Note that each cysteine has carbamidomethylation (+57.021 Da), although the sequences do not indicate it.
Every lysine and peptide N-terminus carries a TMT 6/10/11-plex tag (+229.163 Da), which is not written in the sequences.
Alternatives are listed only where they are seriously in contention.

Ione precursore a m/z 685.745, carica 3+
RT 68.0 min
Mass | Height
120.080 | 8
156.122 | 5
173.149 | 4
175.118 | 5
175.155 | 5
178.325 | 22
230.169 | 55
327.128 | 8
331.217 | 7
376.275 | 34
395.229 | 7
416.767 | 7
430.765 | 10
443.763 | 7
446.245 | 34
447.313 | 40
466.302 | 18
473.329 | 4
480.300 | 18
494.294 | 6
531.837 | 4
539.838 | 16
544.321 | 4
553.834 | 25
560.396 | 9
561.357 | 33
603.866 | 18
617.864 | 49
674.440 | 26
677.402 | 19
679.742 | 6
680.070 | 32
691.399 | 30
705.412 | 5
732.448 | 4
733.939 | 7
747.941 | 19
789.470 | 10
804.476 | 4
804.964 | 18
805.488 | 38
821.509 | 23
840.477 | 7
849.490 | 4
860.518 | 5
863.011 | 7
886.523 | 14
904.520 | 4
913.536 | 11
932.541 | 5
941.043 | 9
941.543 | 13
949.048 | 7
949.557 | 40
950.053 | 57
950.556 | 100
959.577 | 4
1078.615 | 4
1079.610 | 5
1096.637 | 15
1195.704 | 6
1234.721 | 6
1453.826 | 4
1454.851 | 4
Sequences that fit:
1) TDGKVFQFLNAK, probability 99%
Intensity explained: 59%; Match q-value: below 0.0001; Protein's organism: Homo sapiens; Measured neutral mass: 2054.213 Da
Explained peaks: 230.17 is tag ion; 617.86 is b7^2+; 949.56 is y6; 447.31 is y2; 805.49 is y10^2+; 446.25 is b2; 376.28 is y1; 561.36 is y3; 680.07 is precursor-17^3+; 691.40 is b8^2+; 674.44 is y4; 553.83 is b6^2+; 821.51 is y5; 747.94 is b9^2+; 804.96 is b10^2+; 480.30 is b5^2+; 1096.64 is y7; 430.77 is b4^2+; 120.08 is Imm-F; 840.48 is b11^2+; 331.22 is b1; 863.01 is y11^2+; 1234.72 is b7; 679.74 is precursor-18^3+; 1195.70 is y8; 932.54 is y6-17; 860.52 is b4; 1079.61 is y7-17; 804.48 is y5-17

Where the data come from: This sample is of Homo sapiens origin. Sample details: material: cultured cells. The digest was prepared with trypsin. How were the spectra acquired? On Orbitrap Fusion Lumos, using HCD.